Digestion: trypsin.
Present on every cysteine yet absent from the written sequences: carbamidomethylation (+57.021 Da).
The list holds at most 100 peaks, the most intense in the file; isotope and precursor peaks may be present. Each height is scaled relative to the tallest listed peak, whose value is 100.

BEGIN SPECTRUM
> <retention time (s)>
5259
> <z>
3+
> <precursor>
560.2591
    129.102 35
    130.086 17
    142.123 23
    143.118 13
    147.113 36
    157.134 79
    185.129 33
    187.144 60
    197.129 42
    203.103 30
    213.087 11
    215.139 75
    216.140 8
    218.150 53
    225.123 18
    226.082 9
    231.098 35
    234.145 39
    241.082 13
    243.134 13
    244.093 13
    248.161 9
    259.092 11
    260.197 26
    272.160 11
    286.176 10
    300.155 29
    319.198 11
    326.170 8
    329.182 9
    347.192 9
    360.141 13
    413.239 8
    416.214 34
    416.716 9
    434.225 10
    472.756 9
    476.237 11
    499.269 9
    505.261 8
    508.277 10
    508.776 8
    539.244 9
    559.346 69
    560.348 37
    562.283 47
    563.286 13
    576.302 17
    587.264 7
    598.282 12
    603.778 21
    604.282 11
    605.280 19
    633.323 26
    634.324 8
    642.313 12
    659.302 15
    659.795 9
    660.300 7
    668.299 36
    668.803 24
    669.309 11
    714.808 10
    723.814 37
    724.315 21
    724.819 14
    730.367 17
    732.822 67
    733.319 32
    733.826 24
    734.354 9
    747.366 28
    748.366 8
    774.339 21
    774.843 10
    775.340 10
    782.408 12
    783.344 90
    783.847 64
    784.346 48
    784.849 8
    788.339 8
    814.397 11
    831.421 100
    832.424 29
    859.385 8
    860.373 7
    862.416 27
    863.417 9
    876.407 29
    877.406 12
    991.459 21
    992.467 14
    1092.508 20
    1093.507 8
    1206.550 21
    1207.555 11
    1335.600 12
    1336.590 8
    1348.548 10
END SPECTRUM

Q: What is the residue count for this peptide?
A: It contains 14 residues.

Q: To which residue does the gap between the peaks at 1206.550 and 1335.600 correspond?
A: The difference is 129.050, which corresponds to glutamate (E), residue mass 129.043.

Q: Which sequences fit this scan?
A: ITEENTEEKEEEAK, probability 99%

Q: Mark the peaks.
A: 129.102 [y1-H2O], 130.086 [y1-NH3], 147.113 [y1], 187.144 [a2], 197.129 [b2-H2O], 203.103 [int TE-CO], 213.087 [int TE-H2O], 215.139 [b2], 216.140 [b2 13C], 218.150 [y2], 226.082 [int EN-H2O], 231.098 [int TE], 241.082 [int EE-H2O], 244.093 [int EN], 259.092 [int EE], 326.170 [b3-H2O], 329.182 [y3-H2O], 347.192 [y3], 360.141 [int TEE], 476.237 [y4], 587.264 [b5], 603.778 [y10++], 604.282 [y10++ 13C], 605.280 [y5], 668.299 [y11++], 668.803 [y11++ 13C], 669.309 [y11++ 13C2], 723.814 [y12-H2O++], 724.315 [y12-H2O++ 13C], 724.819 [y12-H2O++ 13C2], 732.822 [y12++], 733.319 [y12++ 13C], 733.826 [y12++ 13C2], 774.339 [y13-H2O++], 774.843 [y13-H2O++ 13C], 775.340 [y13-H2O++ 13C2], 783.344 [y13++], 783.847 [y13++ 13C], 784.346 [y13++ 13C2], 784.849 [y13++ 13C3], 862.416 [y7], 863.417 [y7 13C], 991.459 [y8], 992.467 [y8 13C], 1092.508 [y9], 1093.507 [y9 13C], 1206.550 [y10], 1207.555 [y10 13C], 1335.600 [y11]

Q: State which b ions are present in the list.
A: b2 and b5.

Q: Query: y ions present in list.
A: y1, y2, y3, y4, y5, y7, y8, y9, y10, y11, y12 and y13.